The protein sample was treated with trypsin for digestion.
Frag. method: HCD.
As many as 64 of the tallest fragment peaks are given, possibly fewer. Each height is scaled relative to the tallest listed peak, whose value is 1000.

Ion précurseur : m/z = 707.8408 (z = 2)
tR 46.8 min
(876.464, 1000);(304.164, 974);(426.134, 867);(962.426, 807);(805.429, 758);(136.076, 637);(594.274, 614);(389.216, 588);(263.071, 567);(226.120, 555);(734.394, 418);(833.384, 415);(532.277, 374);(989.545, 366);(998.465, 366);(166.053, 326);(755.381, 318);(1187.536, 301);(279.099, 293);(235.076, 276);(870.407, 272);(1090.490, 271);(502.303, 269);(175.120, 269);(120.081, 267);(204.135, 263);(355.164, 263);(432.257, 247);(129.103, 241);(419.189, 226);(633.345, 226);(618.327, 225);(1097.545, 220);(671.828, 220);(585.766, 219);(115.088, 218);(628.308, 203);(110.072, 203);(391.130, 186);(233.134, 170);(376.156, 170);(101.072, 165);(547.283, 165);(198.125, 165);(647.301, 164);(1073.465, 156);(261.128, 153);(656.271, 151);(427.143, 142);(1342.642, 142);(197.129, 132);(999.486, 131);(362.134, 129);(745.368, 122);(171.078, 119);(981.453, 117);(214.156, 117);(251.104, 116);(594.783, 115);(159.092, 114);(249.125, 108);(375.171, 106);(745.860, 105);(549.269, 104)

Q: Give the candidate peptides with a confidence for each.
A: YDM(+15.99)LAATMLGQGK
Reliability: confident, 99%

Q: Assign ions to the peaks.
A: y2 +GK 204.135, y4 +GQ 389.216, y5 +L 502.303, y6 +M 633.345, y7 +T 734.394, y8 +A 805.429, y9 +A 876.464, y10 +L 989.545, b2 +YD 279.099, b3 +M(+15.99) 426.134, y1-18 129.103, b3-64 362.134, a2 251.104, internal-AATM 375.171, internal-DM(+15.99)L 376.156, imm(Q) 101.072, imm(Y) 136.076

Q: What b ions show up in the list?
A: b2 and b3.

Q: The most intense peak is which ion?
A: m/z 876.464 is assigned as y9, that is, the last 9 residues (AATMLGQGK), charge 1+.